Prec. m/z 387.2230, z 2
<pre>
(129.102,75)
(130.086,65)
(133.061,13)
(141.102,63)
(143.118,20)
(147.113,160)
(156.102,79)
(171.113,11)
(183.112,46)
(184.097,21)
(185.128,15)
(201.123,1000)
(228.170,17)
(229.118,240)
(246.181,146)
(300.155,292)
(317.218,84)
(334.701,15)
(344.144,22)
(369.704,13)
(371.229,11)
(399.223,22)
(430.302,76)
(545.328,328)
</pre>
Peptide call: DIDLAVK
Estimated confidence: almost certain
Elemental formula: C34H60N8O12
Calculated monoisotopic mass: 772.4331 Da
Cleavages seen: 5 of 6
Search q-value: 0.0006
Source protein: Aldehyde dehydrogenase domain-containing protein (AXG93_3825s1230, A0A176W9A7)
Residues: 112-118
Species: Marchantia polymorpha
Precursor neutral mass: 772.431 Da
Order not shown by the fragments: D1-I2
Fragment matches:
<pre>
(129.102,75) [y(1)-H2O]
(130.086,65) [y(1)-NH3]
(133.061,13) [?]
(141.102,63) [?]
(143.118,20) [int AV-CO]
(147.113,160) [y(1)]
(156.102,79) [?]
(171.113,11) [int AV]
(183.112,46) [?]
(184.097,21) [?]
(185.128,15) [int LA]
(201.123,1000) [a(2)]
(228.170,17) [y(2)-H2O]
(229.118,240) [b(2)]
(246.181,146) [y(2)]
(300.155,292) [int DLA]
(317.218,84) [y(3)]
(334.701,15) [?]
(344.144,22) [b(3)]
(369.704,13) [?]
(371.229,11) [?]
(399.223,22) [int DLAV]
(430.302,76) [y(4)]
(545.328,328) [y(5)]
</pre>

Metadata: The biological source of the sample is Marchantia polymorpha. Digested with trypsin. For these measurements the instrument was Orbitrap Exploris 480 and fragmentation was done by HCD.